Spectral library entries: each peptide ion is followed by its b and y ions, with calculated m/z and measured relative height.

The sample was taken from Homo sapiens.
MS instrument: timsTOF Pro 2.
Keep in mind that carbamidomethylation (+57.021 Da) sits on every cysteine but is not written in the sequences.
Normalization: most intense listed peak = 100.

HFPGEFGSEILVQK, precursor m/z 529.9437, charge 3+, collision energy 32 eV
- MZ=275.171|INT=100 y(2)
- MZ=374.240|INT=57 y(3)
- MZ=382.187|INT=63 b(3)
- MZ=487.324|INT=52 y(4)
- MZ=568.251|INT=73 b(5)
- MZ=600.408|INT=10 y(5)
- MZ=657.330|INT=27 b(12)^2
- MZ=816.483|INT=22 y(7)
- MZ=859.373|INT=39 b(8)
- MZ=873.504|INT=41 y(8)
- MZ=988.416|INT=43 b(9)

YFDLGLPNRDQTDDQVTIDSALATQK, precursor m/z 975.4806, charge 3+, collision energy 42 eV
- MZ=311.139|INT=48 b(2)
- MZ=376.219|INT=36 y(3)
- MZ=426.166|INT=39 b(3)
- MZ=447.256|INT=38 y(4)
- MZ=524.288|INT=41 y(10)^2
- MZ=539.250|INT=56 b(4)
- MZ=560.340|INT=82 y(5)
- MZ=596.271|INT=82 b(5)
- MZ=596.293|INT=29 b(10)^2
- MZ=660.323|INT=61 b(11)^2
- MZ=709.356|INT=68 b(6)
- MZ=718.409|INT=39 y(7)
- MZ=752.878|INT=100 y(14)^2
- MZ=825.873|INT=70 b(14)^2
- MZ=833.436|INT=71 y(8)
- MZ=889.903|INT=64 b(15)^2
- MZ=939.437|INT=78 b(16)^2
- MZ=946.520|INT=53 y(9)
- MZ=1046.503|INT=66 b(18)^2
- MZ=1047.568|INT=31 y(10)
- MZ=1104.016|INT=41 b(19)^2
- MZ=1108.543|INT=50 y(20)^2
- MZ=1146.636|INT=38 y(11)
- MZ=1147.532|INT=39 b(20)^2
- MZ=1165.085|INT=62 y(21)^2
- MZ=1193.596|INT=73 y(22)^2
- MZ=1239.593|INT=39 b(22)^2
- MZ=1250.138|INT=51 y(23)^2
- MZ=1274.695|INT=33 y(12)
- MZ=1275.111|INT=56 b(23)^2
- MZ=1307.651|INT=49 y(24)^2
- MZ=1319.638|INT=29 b(11)
- MZ=1381.186|INT=42 y(25)^2
- MZ=1389.722|INT=32 y(13)

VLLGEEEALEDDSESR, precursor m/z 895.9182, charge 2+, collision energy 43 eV
- MZ=262.151|INT=100 y(2)
- MZ=512.308|INT=92 b(5)
- MZ=593.253|INT=66 y(5)
- MZ=641.350|INT=83 b(6)
- MZ=708.279|INT=64 y(6)
- MZ=770.393|INT=82 b(7)
- MZ=841.430|INT=25 b(8)
- MZ=950.406|INT=70 y(8)
- MZ=1150.486|INT=73 y(10)
- MZ=1408.571|INT=27 y(12)
- MZ=1465.593|INT=11 y(13)

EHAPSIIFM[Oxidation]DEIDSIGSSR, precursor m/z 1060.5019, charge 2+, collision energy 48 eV
- MZ=267.109|INT=54 b(2)
- MZ=338.146|INT=67 b(3)
- MZ=406.204|INT=100 y(4)
- MZ=606.321|INT=62 y(6)
- MZ=635.315|INT=100 b(6)
- MZ=748.399|INT=59 b(7)
- MZ=834.432|INT=57 y(8)
- MZ=895.467|INT=72 b(8)
- MZ=1078.501|INT=41 y(10)
- MZ=1225.536|INT=41 y(11)
- MZ=1372.605|INT=39 y(12)
- MZ=1514.683|INT=68 b(13)